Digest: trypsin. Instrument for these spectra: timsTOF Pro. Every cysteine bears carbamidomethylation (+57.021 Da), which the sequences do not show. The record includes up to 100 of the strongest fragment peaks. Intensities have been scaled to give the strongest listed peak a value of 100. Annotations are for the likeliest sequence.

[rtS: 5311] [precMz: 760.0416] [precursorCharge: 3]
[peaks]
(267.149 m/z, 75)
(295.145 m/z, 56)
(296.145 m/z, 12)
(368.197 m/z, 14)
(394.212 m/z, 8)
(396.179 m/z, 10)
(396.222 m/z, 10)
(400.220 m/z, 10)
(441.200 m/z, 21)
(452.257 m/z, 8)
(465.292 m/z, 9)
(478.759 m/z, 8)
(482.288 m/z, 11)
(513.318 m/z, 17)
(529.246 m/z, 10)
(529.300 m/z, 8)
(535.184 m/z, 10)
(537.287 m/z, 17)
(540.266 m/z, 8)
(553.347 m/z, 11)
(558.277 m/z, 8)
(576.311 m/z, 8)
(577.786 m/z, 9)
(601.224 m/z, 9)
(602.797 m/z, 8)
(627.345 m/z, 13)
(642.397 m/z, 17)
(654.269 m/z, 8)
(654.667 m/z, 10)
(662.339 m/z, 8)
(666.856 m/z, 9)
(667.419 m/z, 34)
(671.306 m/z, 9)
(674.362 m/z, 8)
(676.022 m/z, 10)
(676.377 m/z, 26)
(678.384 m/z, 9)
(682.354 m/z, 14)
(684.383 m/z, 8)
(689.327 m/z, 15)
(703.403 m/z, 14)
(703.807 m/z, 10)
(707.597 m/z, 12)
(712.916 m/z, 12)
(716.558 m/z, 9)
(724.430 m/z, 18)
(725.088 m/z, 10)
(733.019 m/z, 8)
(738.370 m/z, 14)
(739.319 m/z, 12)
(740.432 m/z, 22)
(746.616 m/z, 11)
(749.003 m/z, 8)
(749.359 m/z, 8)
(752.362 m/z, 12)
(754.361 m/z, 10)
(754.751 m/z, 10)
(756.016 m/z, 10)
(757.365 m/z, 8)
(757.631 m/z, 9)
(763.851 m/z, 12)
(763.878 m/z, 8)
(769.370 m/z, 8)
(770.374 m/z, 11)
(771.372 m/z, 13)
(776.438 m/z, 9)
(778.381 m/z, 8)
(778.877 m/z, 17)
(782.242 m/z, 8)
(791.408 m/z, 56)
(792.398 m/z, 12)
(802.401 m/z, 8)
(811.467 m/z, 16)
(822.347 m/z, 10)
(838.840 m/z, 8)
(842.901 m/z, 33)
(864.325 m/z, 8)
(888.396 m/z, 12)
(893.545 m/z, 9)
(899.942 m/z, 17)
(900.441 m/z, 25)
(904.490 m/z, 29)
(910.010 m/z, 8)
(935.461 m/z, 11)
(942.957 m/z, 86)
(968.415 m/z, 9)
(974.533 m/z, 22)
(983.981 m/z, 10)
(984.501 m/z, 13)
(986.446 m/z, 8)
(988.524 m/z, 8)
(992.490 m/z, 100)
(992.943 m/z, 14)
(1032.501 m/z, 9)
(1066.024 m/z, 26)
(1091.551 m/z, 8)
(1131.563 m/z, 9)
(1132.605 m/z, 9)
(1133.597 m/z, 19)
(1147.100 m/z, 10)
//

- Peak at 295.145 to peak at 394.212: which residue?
  The gap comes to 99.067. The residue that fits is valine (V), residue mass 99.068.

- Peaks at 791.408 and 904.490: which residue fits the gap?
  The gap is 113.082, which matches leucine or isoleucine (L/I), residue mass 113.084.

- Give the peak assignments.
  {"513.318": "y4", "676.377": "y5", "791.408": "y6", "904.490": "y7", "1132.605": "y9", "778.381": "y12++", "842.901": "y13++", "942.957": "y15++", "992.490": "y16++", "1066.024": "y17++", "295.145": "b2", "394.212": "b3", "769.370": "y12-H2O++", "983.981": "y16-NH3++", "576.311": "b5-H2O", "267.149": "a2", "754.361": "prec-NH3+++"}

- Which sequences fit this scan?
  FFVSIEEMYDIIDYTHKK, firm

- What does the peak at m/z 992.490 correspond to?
  m/z 992.490 is assigned as y16++, that is, the last 16 residues (VSIEEMYDIIDYTHKK), charge 2+.

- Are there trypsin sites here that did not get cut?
  Missed cleavage count: 1; located after K17.

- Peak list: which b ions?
  b2 and b3.